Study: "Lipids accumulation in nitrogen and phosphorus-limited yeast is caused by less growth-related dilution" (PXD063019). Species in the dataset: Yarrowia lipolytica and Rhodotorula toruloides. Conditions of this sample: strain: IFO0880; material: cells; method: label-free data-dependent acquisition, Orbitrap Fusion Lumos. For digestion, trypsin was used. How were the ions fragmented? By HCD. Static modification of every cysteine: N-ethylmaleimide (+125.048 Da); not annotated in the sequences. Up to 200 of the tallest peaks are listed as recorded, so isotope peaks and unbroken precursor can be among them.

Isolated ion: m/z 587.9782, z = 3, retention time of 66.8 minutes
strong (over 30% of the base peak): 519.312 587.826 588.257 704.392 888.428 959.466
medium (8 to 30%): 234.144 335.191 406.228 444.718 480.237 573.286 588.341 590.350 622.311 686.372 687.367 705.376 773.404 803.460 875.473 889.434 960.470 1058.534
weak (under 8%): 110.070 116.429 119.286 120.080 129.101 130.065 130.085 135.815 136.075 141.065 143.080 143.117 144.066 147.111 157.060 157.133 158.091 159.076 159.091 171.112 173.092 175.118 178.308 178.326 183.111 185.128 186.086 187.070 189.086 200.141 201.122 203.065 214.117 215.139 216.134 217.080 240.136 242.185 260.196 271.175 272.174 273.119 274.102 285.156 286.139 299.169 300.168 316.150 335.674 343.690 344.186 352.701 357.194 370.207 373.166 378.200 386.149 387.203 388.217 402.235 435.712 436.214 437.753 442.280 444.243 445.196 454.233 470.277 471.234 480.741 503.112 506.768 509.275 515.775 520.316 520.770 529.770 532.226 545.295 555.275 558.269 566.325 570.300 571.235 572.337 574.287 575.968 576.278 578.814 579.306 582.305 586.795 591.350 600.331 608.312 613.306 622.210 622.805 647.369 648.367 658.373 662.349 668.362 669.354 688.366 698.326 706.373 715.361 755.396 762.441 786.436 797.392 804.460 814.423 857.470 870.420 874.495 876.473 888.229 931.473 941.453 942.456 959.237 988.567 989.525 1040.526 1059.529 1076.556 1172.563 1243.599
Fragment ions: y1 = 147.111; y2 = 234.144; y3 = 335.191; y4 = 406.228; y5 = 519.312; y6 = 590.350; y7 = 704.392; y7(2+) = 352.701; y8 = 803.460; y8(2+) = 402.235; y9 = 874.495; y9(2+) = 437.753; y10 = 989.525; y11 = 1076.556; b2 = 242.185; b4 = 444.243; b5 = 573.286; b6 = 686.372; b6(2+) = 343.690; b7 = 773.404; b7(2+) = 387.203; b8 = 888.428; b8(2+) = 444.718; b9 = 959.466; b9(2+) = 480.237; b10 = 1058.534; b10(2+) = 529.770; b12(2+) = 622.311; y1-H2O = 129.101; y1-NH3 = 130.085; y2-H2O = 216.134; y4-H2O = 388.217; y6-H2O = 572.337; y7-NH3(2+) = 344.186; y8-NH3 = 786.436; y9-NH3 = 857.470; b5-H2O = 555.275; b6-H2O = 668.362; b7-H2O = 755.396; b7-H2O(2+) = 378.200; b8-H2O = 870.420; b8-H2O(2+) = 435.712; b9-H2O = 941.453; b9-H2O(2+) = 471.234; b10-H2O = 1040.526; b10-H2O(2+) = 520.770; b12-H2O(2+) = 613.306; a5 = 545.295; a6 = 658.373; a9 = 931.473; precursor-NH3(3+) = 582.305; internal AV-CO = 143.117; internal AL-CO = 157.133; internal NA-CO = 158.091; internal DA-CO = 159.076; internal AV = 171.112; internal AT = 173.092; internal LS-H2O = 183.111; internal AL = 185.128; internal NA = 186.086; internal DA = 187.070; internal TS = 189.086; internal LS = 201.122; internal DS = 203.065; internal VN = 214.117; internal SE = 217.080; internal SDA = 274.102; internal AVN = 285.156; internal DAV = 286.139; internal NAL = 299.169; internal LDS = 316.150; internal NALA = 370.207; b8-H2O(2+) isotope = 436.214; b9(2+) isotope = 480.741; y5 isotope = 520.316; b5 isotope = 574.287; y6 isotope = 591.350; y8 isotope = 804.460; b8 isotope = 889.434; b9-H2O isotope = 942.456; b9 isotope = 960.470; b10 isotope = 1059.529
Match: KLDSELSDAVNALATSK
Posterior probability: 99%
Modifications: none
Elemental formula: C74H128N20O29
Monoisotopic mass: 1760.9156 Da
Mass error: -1.6 ppm
Precursor neutral mass: 1760.913 Da